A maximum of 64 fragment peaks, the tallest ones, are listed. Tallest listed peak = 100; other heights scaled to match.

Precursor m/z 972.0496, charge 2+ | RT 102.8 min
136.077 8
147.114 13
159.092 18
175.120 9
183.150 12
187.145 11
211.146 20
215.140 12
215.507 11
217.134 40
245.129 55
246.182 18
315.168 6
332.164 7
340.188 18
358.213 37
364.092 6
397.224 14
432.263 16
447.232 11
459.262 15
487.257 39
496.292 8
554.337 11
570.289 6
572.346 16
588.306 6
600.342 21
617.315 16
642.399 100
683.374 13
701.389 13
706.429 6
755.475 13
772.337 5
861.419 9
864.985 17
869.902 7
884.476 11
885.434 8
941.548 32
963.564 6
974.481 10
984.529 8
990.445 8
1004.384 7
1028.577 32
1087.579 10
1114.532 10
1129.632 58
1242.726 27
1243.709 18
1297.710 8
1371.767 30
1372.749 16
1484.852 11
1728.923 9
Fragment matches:
y1 147.114
y2 246.182
y3 432.263
y5 642.399
y8 941.548
y9 1028.577
y10 1129.632
y12 1371.767
y13 1484.852
y15++ 864.985
b2 215.140
b4 459.262
b5 572.346
b6 701.389
b5-H2O 554.337
b6-H2O 683.374
a2 187.145
int(IP-CO) 183.150
int(IP) 211.146
int(PF-CO) 217.134
int(PF) 245.129
int(EIP) 340.188
int(PFL) 358.213
int(PLW) 397.224
int(PFLE) 487.257
int(PLWV) 496.292
int(PFLEL) 600.342
imm(W) 159.092
Assignment: LTPFLELTSGEIPLWVK
How sure: firm, 99%
Modified residues: none
Molecular formula: C94H147N19O25
Precursor error: +1.6 ppm
Share of listed intensity explained: 71%
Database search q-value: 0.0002
Protein: EH domain-containing protein (PF3D7_0304200, Q9NLB8)
Measured neutral mass: 1942.085 Da
Order taken from the database: L1-T2, P3-F4, G10-I12, P13-L14

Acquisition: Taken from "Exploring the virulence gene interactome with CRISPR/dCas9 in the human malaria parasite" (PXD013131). This one is from Plasmodium falciparum 3D7. Proteins were proteolysed with trypsin. Setup: Q Exactive HF-X, HCD.